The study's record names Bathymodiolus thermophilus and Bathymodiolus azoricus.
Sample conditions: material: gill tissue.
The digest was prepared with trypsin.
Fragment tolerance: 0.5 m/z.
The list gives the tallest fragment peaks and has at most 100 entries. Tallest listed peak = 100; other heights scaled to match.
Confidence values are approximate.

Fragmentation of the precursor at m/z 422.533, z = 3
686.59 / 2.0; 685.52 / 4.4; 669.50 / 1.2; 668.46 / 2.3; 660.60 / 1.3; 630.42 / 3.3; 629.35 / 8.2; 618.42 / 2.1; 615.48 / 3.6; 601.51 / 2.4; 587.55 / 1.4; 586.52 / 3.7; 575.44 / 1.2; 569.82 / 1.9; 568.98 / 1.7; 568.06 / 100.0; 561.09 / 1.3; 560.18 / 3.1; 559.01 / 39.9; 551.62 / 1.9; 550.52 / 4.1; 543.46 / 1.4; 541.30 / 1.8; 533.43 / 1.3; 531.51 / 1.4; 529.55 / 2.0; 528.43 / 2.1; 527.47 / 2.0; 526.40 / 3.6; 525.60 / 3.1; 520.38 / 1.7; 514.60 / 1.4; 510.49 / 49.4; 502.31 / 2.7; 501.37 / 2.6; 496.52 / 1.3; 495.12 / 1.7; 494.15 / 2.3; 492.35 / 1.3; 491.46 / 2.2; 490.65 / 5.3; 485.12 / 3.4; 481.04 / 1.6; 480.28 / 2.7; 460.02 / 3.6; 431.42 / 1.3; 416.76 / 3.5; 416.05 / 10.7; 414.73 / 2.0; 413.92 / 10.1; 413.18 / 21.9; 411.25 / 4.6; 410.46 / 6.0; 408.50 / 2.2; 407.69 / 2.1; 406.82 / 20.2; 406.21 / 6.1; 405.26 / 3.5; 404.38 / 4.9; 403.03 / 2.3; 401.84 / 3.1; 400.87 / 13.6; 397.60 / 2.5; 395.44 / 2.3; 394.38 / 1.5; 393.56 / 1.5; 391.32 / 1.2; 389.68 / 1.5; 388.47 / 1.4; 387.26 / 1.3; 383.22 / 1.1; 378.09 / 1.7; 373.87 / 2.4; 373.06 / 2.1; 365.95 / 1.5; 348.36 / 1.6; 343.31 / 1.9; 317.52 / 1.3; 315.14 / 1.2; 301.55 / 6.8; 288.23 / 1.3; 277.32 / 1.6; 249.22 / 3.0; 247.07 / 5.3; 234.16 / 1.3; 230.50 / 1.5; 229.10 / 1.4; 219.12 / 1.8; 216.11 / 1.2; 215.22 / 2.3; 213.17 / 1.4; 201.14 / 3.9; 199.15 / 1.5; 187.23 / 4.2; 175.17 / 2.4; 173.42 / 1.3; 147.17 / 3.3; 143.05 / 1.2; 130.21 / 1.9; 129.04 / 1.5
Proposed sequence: MDTSTEGFLHK 0.99
Explained intensity: 43%
Precursor neutral mass: 1264.577 Da
What each peak is: y1 at 147.17, b2 at 247.07, y7++ at 416.05, y9++ at 510.49, y10-H2O++ at 559.01, y10++ at 568.06